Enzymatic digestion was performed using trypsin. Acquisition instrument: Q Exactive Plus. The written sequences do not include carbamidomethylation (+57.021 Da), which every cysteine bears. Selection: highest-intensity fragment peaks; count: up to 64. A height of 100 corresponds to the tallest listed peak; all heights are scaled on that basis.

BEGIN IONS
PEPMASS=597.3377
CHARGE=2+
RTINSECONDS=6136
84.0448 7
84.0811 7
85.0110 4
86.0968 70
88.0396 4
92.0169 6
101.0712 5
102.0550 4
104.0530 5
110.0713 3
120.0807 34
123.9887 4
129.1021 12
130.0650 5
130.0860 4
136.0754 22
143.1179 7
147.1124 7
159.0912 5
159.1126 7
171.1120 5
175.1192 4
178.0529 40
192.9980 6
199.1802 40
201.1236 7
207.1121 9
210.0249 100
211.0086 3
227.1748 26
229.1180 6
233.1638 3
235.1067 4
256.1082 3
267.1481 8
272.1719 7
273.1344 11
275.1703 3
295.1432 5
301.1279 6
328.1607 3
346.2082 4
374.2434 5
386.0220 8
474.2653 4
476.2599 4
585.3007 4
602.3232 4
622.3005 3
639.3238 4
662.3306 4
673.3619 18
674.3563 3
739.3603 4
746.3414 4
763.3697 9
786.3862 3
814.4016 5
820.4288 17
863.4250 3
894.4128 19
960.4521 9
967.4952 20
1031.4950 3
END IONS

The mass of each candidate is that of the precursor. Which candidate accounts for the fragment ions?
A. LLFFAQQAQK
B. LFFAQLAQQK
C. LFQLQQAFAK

Final answer: A, LLFFAQQAQK. Totals of matched b and y ions: 10 for A, 3 for B and 1 for C.

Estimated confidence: 0.99
Identified fragments: 147.1124 y1 | 275.1703 y2 | 346.2082 y3 | 474.2653 y4 | 602.3232 y5 | 673.3619 y6 | 820.4288 y7 | 967.4952 y8 | 227.1748 b2 | 374.2434 b3 | 129.1021 y1-H2O | 130.0860 y1-NH3 | 585.3007 y5-NH3 | 199.1802 a2 | 328.1607 int(AQQ) | 84.0448 immonium Q-NH3 | 84.0811 immonium K-NH3 | 86.0968 immonium L/I | 101.0712 immonium Q | 120.0807 immonium F